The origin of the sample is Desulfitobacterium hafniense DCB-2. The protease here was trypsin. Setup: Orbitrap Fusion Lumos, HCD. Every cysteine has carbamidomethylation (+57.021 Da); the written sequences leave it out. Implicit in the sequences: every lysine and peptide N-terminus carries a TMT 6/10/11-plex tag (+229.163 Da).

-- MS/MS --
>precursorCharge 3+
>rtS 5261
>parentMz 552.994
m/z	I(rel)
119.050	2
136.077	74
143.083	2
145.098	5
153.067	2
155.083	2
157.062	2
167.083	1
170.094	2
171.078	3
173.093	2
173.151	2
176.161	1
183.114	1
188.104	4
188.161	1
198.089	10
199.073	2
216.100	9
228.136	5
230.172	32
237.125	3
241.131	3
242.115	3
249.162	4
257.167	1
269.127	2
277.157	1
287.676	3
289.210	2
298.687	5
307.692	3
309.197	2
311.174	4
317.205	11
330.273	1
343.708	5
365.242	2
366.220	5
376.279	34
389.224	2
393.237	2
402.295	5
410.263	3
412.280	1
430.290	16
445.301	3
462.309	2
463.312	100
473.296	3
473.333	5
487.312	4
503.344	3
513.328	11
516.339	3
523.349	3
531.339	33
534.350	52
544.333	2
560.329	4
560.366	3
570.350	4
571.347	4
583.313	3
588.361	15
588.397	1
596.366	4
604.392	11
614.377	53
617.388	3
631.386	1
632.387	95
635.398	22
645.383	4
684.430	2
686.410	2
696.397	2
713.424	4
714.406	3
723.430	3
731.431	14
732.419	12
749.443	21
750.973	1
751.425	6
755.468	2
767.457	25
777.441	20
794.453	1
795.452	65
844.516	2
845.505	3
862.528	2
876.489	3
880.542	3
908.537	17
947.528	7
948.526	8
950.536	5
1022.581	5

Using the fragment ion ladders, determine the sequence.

The precursor, m/z 552.994 with charge state 3+, has neutral mass 1655.960 Da.

Series: y; read from: C-terminus; start: water plus a proton (19.018):
y1 376.279: +357.261 = K(+229.16)
y2 463.312: +87.033 = S
y3 534.350: +71.038 = A
y4 635.398: +101.048 = T
y5 749.443: +114.045 = N
y6 862.528: +113.085 = L/I
Going from the last y ion to the whole peptide (MH+): 794.44 = a stretch that the mass alone does not identify

The b ladder begins at 1.007 (a proton) and is read from the N-terminus:
b1 317.205: +316.198 = S with the terminal +229.16
b2 430.290: +113.085 = L/I
b3 531.339: +101.049 = T
b4 632.387: +101.048 = T
b5 795.452: +163.065 = Y
b6 908.537: +113.085 = L/I
b7 1022.581: +114.044 = N

matched_peptide = SLTTYLNTASK; calculated_mass = 1655.950 Da. Telling L from I takes more than these masses.

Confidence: 0.99
Peak assignments:
- y1, 376.279
- y2, 463.312
- y3, 534.350
- y4, 635.398
- y5, 749.443
- y6, 862.528
- b1, 317.205
- b2, 430.290
- b3, 531.339
- b4, 632.387
- b5, 795.452
- b6, 908.537
- b7, 1022.581
- y2-H2O, 445.301
- y3-H2O, 516.339
- y4-H2O, 617.388
- y4-H2O^2, 309.197
- y5-H2O, 731.431
- y5-NH3, 732.419
- y5-H2O^2, 366.220
- y6-H2O, 844.516
- y6-NH3, 845.505
- b2-H2O, 412.280
- b3-H2O, 513.328
- b4-H2O, 614.377
- b5-H2O, 777.441
- a1, 289.210
- a2, 402.295
- a3, 503.344
- a4, 604.392
- a5, 767.457
- a6, 880.542
- int(TA-CO), 145.098
- int(TA-H2O), 155.083
- int(TA), 173.093
- int(NT-CO), 188.104
- int(NT-H2O), 198.089
- int(NT), 216.100
- int(LN), 228.136
- int(YL-CO), 249.162
- int(YL), 277.157
- imm. Y, 136.077
- whole tag, 230.172